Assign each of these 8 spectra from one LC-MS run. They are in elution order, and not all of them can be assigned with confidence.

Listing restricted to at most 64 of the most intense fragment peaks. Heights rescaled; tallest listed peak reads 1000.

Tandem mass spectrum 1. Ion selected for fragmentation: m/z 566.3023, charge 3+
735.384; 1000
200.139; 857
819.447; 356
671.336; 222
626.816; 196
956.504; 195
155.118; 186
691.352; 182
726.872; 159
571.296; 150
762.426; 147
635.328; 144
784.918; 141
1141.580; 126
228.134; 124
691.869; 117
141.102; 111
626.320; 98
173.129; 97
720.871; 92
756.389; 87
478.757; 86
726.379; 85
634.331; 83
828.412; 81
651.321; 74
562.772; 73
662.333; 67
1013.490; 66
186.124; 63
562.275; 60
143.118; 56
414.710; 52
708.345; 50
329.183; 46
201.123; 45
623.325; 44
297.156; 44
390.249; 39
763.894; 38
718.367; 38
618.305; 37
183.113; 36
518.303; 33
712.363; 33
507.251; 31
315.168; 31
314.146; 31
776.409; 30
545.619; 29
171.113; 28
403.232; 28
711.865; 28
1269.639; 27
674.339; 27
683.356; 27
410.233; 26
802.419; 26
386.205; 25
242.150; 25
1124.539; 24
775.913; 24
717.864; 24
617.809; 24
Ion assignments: 390.249 [y3 +SRK] | 518.303 [y4 +Q] | 762.426 [y6 +PF] | 819.447 [y7 +G] | 410.233 [y7^2] | 956.504 [y8 +H] | 478.757 [y8^2] | 1141.580 [y10 +GQ] | 571.296 [y10^2] | 1269.639 [y11 +Q] | 635.328 [y11^2] | 691.869 [y12^2 +L] | 735.384 [y13^2 +S] | 784.918 [y14^2 +V] | 228.134 [b2 +(+57.02)-AV] | 315.168 [b3 +S] | 802.419 [y7-NH3] | 626.320 [y11-H2O^2] | 626.816 [y11-NH3^2] | 683.356 [y12-NH3^2] | 726.379 [y13-H2O^2] | 726.872 [y13-NH3^2] | 775.913 [y14-H2O^2] | 776.409 [y14-NH3^2] | 297.156 [b3-H2O] | 200.139 [a2] | 173.129 [int. SL-CO] | 183.113 [int. SL-H2O] | 201.123 [int. SL] | 242.150 [int. LQ] | 314.146 [int. QGQ] | 329.183 [int. SLQ] | 386.205 [int. SLQG]
Candidate peptides:
#1 (+57.02)-AVSLQGQHGPFQSRK - moderate

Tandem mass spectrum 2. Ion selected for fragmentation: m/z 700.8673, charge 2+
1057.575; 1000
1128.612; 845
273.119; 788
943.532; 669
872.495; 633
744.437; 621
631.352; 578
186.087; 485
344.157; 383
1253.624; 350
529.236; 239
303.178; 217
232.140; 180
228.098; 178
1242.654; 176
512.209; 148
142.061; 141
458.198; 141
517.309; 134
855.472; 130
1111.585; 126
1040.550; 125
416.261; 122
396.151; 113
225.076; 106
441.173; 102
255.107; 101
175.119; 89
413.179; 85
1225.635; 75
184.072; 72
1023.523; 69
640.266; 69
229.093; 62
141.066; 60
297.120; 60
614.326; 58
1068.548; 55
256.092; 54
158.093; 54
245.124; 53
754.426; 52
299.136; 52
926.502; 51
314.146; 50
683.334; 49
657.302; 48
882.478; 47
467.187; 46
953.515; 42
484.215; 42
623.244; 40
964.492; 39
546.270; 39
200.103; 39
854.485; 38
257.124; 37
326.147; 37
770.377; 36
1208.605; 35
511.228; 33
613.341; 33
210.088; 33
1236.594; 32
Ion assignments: 175.119 [y1 +R] | 232.140 [y2 +G] | 303.178 [y3 +A] | 416.261 [y4 +L] | 517.309 [y5 +T] | 631.352 [y6 +N] | 744.437 [y7 +I] | 872.495 [y8 +Q] | 943.532 [y9 +A] | 1057.575 [y10 +N] | 1128.612 [y11 +A] | 1242.654 [y12 +N] | 273.119 [b2 +(+57.02)-TN] | 344.157 [b3 +A] | 458.198 [b4 +N] | 529.236 [b5 +A] | 770.377 [b7 +QI] | 158.093 [y1-NH3] | 613.341 [y6-H2O] | 614.326 [y6-NH3] | 854.485 [y8-H2O] | 855.472 [y8-NH3] | 926.502 [y9-NH3] | 1040.550 [y10-NH3] | 1111.585 [y11-NH3] | 1225.635 [y12-NH3] | 255.107 [b2-H2O] | 256.092 [b2-NH3] | 326.147 [b3-H2O] | 441.173 [b4-NH3] | 511.228 [b5-H2O] | 512.209 [b5-NH3] | 640.266 [b6-NH3] | 1208.605 [b12-H2O] | 245.124 [a2] | 186.087 [int. NA] | 200.103 [int. AQ] | 257.124 [int. ANA] | 314.146 [int. NAQ]
Candidate peptides:
#1 (+57.02)-TNANAQINTLAGR - low

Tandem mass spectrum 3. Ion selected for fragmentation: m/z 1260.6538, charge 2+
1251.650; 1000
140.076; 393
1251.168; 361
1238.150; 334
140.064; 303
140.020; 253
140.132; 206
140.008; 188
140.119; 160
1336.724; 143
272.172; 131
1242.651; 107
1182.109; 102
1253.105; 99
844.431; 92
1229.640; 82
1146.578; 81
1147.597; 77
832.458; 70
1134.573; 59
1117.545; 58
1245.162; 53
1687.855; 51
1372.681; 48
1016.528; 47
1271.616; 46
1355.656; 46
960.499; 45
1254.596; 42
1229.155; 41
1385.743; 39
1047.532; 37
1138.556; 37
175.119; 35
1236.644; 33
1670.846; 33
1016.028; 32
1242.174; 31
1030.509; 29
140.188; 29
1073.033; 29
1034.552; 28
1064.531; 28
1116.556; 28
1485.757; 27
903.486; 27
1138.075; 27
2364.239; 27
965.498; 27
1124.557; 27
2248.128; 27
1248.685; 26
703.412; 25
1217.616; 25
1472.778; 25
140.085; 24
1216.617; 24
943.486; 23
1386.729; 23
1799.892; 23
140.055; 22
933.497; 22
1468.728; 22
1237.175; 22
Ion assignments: 175.119 [y1 +R] | 272.172 [y2 +P] | 903.486 [y8] | 960.499 [y9 +G] | 1047.532 [y10 +S] | 1134.573 [y11 +S] | 1271.616 [y12 +H] | 1372.681 [y13 +T] | 1485.757 [y14 +L] | 1687.855 [y16 +TT] | 844.431 [y16^2] | 965.498 [y18^2 +LE] | 1016.028 [y19^2 +T] | 1073.033 [y20^2 +N] | 1146.578 [y21^2 +F] | 703.412 [b6] | 832.458 [b7 +E] | 933.497 [b8 +T] | 1034.552 [b9 +T] | 1248.685 [b11 +LT] | 1385.743 [b12 +H] | 1472.778 [b13 +S] | 2248.128 [b21] | 1124.557 [b21^2] | 943.486 [y9-NH3] | 1030.509 [y10-NH3] | 1116.556 [y11-H2O] | 1117.545 [y11-NH3] | 1254.596 [y12-NH3] | 1355.656 [y13-NH3] | 1468.728 [y14-NH3] | 1670.846 [y16-NH3] | 1799.892 [y17-NH3] | 1064.531 [y20-NH3^2] | 1138.075 [y21-NH3^2] | 1016.528 [b9-H2O] | 1251.168 [parent-H2O^2] | 1251.650 [parent-NH3^2]
Candidate peptides:
#1 VKFNTLETTLTHSSGPASYGRPR selected as M+1 - very high
Matched intensity: 50%

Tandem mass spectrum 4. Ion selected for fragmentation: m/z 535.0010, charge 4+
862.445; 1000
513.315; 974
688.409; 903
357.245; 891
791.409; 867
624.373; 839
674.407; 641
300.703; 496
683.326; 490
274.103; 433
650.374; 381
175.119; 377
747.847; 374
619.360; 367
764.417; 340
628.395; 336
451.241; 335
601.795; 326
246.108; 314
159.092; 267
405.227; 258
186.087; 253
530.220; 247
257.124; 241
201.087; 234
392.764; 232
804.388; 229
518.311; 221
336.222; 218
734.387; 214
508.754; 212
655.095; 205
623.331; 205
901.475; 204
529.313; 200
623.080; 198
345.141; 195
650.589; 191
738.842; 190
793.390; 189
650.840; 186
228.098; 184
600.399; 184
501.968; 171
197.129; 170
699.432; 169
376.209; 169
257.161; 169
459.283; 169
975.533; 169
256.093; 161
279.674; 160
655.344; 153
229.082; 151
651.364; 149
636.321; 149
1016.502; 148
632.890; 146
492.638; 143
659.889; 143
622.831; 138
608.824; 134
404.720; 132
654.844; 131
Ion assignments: 175.119 [y1 +R] | 513.315 [y4 +PQL] | 257.161 [y4^2] | 650.374 [y5 +H] | 764.417 [y6 +N] | 901.475 [y7 +H] | 451.241 [y7^2] | 1016.502 [y8 +D] | 508.754 [y8^2] | 601.795 [y9^2 +W] | 683.326 [y10^2 +Y] | 747.847 [y11^2 +E] | 804.388 [y12^2 +I] | 274.103 [b2 +(+57.02)-SE] | 345.141 [b3 +A] | 530.220 [b5 +GQ] | 738.842 [y11-H2O^2] | 256.093 [b2-H2O] | 246.108 [a2] | 257.124 [int. AGQ] | 159.092 [immonium W]
Candidate peptides:
#1 (+57.02)-SEAGQIEYWDHNHPQLR - low
#2 SE(+57.02)AGQIEYWDHNHPQLR - very low

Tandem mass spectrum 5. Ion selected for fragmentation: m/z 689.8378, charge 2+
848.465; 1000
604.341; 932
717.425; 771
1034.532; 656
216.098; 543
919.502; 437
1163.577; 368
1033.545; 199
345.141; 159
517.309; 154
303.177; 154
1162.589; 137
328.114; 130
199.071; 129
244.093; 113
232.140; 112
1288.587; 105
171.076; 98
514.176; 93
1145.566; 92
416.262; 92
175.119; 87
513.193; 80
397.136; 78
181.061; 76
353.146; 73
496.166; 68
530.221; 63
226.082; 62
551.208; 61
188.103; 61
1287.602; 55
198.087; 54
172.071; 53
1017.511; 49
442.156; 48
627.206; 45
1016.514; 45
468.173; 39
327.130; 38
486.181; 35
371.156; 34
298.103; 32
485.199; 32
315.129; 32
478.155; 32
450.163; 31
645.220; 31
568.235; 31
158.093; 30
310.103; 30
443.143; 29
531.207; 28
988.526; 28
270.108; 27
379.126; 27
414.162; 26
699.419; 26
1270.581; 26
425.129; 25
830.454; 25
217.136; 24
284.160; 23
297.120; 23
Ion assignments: 175.119 [y1 +R] | 232.140 [y2 +G] | 303.177 [y3 +A] | 416.262 [y4 +L] | 517.309 [y5 +T] | 604.341 [y6 +S] | 717.425 [y7 +I] | 848.465 [y8 +M] | 919.502 [y9 +A] | 1034.532 [y10 +N(+0.98)] | 1163.577 [y11 +E] | 216.098 [b2 +TN] | 345.141 [b3 +E] | 531.207 [b5 +N(+0.98)A] | 158.093 [y1-NH3] | 699.419 [y7-H2O] | 830.454 [y8-H2O] | 1016.514 [y10-H2O] | 1017.511 [y10-NH3] | 1145.566 [y11-H2O] | 198.087 [b2-H2O] | 199.071 [b2-NH3] | 327.130 [b3-H2O] | 328.114 [b3-NH3] | 442.156 [b4-H2O] | 443.143 [b4-NH3] | 513.193 [b5-H2O] | 514.176 [b5-NH3] | 645.220 [b6-NH3] | 188.103 [a2] | 226.082 [int. NE-H2O] | 244.093 [int. NE]
Candidate peptides:
#1 TNEN(+0.98)AMISTLAGR - very high
Matched intensity: 80%

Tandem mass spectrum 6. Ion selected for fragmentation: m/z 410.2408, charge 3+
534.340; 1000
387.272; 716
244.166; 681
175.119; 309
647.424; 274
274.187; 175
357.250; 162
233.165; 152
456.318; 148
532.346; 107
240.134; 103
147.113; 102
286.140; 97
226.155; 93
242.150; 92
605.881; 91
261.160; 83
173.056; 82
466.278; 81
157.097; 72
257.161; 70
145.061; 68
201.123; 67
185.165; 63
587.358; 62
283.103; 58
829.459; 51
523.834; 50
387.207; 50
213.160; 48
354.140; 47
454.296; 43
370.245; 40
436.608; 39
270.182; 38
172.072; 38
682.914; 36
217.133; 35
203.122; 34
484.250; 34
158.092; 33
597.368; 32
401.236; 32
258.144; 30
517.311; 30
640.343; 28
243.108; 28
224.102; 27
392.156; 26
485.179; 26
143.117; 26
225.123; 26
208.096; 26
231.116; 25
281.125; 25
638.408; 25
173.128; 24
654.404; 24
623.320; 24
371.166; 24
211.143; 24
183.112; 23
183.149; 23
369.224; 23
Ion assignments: 147.113 [y1 +K] | 244.166 [y2 +P] | 357.250 [y3 +L] | 456.318 [y4 +V] | 587.358 [y5 +M] | 829.459 [y8 +GNA] | 157.097 [b2 +GV] | 270.182 [b3 +L] | 640.343 [b7] | 226.155 [y2-H2O] | 623.320 [b7-NH3] | 243.108 [int. GNA] | 371.166 [int. QGNA]
Candidate peptides:
#1 GVLQGNAMVLPK selected as M+2 - very high
Matched intensity: 24%

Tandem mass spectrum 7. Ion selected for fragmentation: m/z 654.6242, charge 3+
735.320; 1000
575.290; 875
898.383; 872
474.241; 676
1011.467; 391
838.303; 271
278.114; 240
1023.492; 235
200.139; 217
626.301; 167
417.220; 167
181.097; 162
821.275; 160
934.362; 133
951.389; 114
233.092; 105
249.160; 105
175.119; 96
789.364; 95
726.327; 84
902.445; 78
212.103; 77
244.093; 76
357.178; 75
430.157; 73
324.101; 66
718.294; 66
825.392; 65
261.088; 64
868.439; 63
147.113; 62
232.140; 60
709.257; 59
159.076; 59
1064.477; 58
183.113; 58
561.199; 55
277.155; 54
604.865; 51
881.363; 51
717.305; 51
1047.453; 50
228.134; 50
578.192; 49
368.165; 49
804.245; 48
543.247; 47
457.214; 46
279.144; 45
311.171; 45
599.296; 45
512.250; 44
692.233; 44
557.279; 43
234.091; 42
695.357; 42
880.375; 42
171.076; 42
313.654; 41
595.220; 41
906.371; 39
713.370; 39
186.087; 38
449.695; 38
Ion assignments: 175.119 [y1 +R] | 232.140 [y2 +G] | 417.220 [y4 +GQ] | 474.241 [y5 +G] | 575.290 [y6 +T] | 735.320 [y7 +C(+57.02)] | 368.165 [y7^2] | 898.383 [y8 +Y] | 449.695 [y8^2] | 1011.467 [y9 +L] | 278.114 [b2 +YN] | 595.220 [b5 +MN(+0.98)A] | 709.257 [b6 +N] | 838.303 [b7 +E] | 951.389 [b8 +I] | 1064.477 [b9 +L] | 457.214 [y5-NH3] | 557.279 [y6-H2O] | 279.144 [y6-H2O^2] | 717.305 [y7-H2O] | 718.294 [y7-NH3] | 880.375 [y8-H2O] | 881.363 [y8-NH3] | 261.088 [b2-NH3] | 578.192 [b5-NH3] | 692.233 [b6-NH3] | 821.275 [b7-NH3] | 934.362 [b8-NH3] | 1047.453 [b9-NH3] | 159.076 [int. TG] | 186.087 [int. AN] | 244.093 [int. NE] | 249.160 [int. LY-CO] | 277.155 [int. LY] | 324.101 [int. YC(+57.02)] | 357.178 [int. NEI] | 430.157 [int. N(+0.98)ANE]
Candidate peptides:
#1 YNMN(+0.98)ANEILYC(+57.02)TGGQGR - high
Matched intensity: 75%

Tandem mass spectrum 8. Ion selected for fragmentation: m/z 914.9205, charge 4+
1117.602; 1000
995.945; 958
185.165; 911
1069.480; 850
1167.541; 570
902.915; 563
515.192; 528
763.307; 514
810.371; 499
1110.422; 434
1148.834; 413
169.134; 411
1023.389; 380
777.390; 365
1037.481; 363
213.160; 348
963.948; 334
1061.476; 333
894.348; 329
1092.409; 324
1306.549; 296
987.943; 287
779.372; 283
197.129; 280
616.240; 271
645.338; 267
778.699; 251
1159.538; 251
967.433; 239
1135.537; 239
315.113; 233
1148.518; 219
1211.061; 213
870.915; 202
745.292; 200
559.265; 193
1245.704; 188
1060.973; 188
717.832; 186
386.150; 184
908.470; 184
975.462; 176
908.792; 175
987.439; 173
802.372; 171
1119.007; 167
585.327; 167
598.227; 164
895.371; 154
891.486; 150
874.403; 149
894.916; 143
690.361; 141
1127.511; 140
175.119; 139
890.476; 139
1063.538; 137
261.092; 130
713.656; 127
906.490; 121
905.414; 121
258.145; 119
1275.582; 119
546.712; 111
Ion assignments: 559.265 [y4] | 717.832 [y12^2] | 810.371 [y14^2 +GQ] | 874.403 [y15^2 +Q] | 902.915 [y16^2 +G] | 967.433 [y17^2 +E] | 995.945 [y18^2 +G] | 1069.480 [y19^2 +F] | 1119.007 [y20^2 +V] | 1167.541 [y21^2 +P] | 778.699 [y21^3] | 1211.061 [y22^2 +S] | 1275.582 [y23^2 +E] | 213.160 [b2 +VI] | 975.462 [b9] | 258.145 [y2-NH3] | 870.915 [y16-CH4SO^2] | 963.948 [y18-CH4SO^2] | 987.439 [y18-NH3^2] | 1037.481 [y19-CH4SO^2] | 1060.973 [y19-NH3^2] | 1135.537 [y21-CH4SO^2] | 185.165 [a2] | 315.113 [int. PGC(+57.02)] | 386.150 [int. PGC(+57.02)A] | 515.192 [int. PGC(+57.02)AE] | 616.240 [int. PGC(+57.02)AET] | 987.943 [y18-NH3^2 M+1] | 1061.476 [y19-NH3^2 M+1]
Candidate peptides:
#1 VIPGC(+57.02)AETFMESPVFGEGQGQGQSQGFRDM(+15.99)HQK selected as M+1 - high
Matched intensity: 53%

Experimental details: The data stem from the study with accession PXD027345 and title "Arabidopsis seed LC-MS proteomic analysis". Organism(s): Arabidopsis thaliana. The sample: strain: Columbia-0; material: germinating seeds; genotype: wild type; extract: total protein, chloroform/methanol precipitation, tryptic digest. For digestion, trypsin was used. The mass spectrometer used was Q Exactive HF, with HCD as the fragmentation method.